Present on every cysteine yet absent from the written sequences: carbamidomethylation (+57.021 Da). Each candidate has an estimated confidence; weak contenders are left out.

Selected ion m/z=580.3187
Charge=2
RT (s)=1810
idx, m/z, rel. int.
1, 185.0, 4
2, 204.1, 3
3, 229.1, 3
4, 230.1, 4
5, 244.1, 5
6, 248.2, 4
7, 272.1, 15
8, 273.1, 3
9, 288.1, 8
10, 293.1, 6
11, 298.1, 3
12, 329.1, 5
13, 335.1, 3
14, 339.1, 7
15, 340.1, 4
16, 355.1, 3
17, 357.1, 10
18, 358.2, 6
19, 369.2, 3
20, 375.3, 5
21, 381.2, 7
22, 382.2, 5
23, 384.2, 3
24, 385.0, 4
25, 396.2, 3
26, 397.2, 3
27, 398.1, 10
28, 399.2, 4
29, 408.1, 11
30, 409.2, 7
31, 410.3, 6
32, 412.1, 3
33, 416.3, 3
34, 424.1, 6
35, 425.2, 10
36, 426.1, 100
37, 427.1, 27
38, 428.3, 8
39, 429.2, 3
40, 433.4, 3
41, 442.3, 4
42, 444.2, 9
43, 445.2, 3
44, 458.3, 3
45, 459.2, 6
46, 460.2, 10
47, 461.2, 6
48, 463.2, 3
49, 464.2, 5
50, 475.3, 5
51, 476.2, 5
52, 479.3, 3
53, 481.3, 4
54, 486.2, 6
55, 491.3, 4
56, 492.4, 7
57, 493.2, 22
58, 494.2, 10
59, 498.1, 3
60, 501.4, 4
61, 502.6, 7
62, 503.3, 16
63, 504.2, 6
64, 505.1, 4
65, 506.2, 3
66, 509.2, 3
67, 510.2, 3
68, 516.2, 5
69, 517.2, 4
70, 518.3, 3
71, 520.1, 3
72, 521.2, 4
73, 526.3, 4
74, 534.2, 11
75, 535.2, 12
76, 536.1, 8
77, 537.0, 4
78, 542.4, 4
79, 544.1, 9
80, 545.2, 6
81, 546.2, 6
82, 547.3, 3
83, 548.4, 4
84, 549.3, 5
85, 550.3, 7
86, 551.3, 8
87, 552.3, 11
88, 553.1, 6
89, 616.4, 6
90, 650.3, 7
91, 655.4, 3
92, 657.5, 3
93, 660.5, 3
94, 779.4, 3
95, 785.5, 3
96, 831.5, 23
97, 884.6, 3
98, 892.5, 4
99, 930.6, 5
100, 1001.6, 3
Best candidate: SAAVSQLQVEK
Probability correct: 99%
Molecular formula: C49H86N14O18
Calculated mass: 1158.6245 Da
Mass error: -1.4 ppm
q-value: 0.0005
From protein: Translation initiation factor (TCDM_05157, V5AZD7)
Position in protein: 423-433
Precursor neutral mass: 1158.623 Da
Peak assignments:
ion	m/z
b3	230.1
b4	329.1
y3-H2O	357.1
y3	375.3
b5-H2O	398.1
y4	503.3
y4 iso1	504.2
b6-H2O	526.3
b6	544.1
y5	616.4
b7	657.5
b8	785.5
y7	831.5
b9	884.6
y8	930.6
y9	1001.6

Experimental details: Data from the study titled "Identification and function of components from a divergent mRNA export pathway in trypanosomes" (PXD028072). This sample is of Trypanosoma cruzi Dm28c origin. The sample: strain: Dm28c; treatment: pull-down bait TceIF4AIII. For digestion, trypsin was used. The instrument used was LTQ Orbitrap XL ETD. The fragment scans are low resolution (about ±0.5 m/z).